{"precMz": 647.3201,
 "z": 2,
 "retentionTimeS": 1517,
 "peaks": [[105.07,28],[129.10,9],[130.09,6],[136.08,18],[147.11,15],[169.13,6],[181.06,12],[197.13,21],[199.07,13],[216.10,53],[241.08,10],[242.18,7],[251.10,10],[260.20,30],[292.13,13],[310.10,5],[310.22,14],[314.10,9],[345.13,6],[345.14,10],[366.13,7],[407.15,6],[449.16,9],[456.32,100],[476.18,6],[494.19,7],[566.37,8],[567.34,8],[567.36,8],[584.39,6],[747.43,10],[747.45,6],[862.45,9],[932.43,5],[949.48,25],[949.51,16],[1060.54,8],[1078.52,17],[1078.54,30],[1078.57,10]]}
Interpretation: SQESDYQPVIK, firm
Monoisotopic mass: 1292.6248 Da
From protein: Intraflagellar transport protein 74 homolog (Ift74, Q8BKE9)
Taxon: Mus musculus
Residues whose order the peaks leave open: S1-Q2, P8-V9
Fragment ions: y1 (147.11) | y2 (260.20) | y4 (456.32) | y5 (584.39) | y6 (747.45) | y7 (862.45) | y8 (949.51) | y9 (1078.54) | b2 (216.10) | b3 (345.14) | y1-H2O (129.10) | y1-NH3 (130.09) | y5-NH3 (567.34) | y9-H2O (1060.54) | b2-NH3 (199.07) | internal PV-CO (169.13) | internal PV (197.13) | internal PVI (310.22) | internal SDYQ (494.19) | imm Y (136.08)

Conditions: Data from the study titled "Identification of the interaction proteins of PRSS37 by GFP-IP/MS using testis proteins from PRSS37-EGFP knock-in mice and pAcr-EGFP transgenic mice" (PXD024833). Taxon: Mus musculus. Recorded for this sample: material: testis; genotype: PRSS37-EGFP knock-in heterozygous; extract: anti-GFP immunoprecipitation. Enzyme used for proteolysis: trypsin. The mass spectrometer was TripleTOF 5600.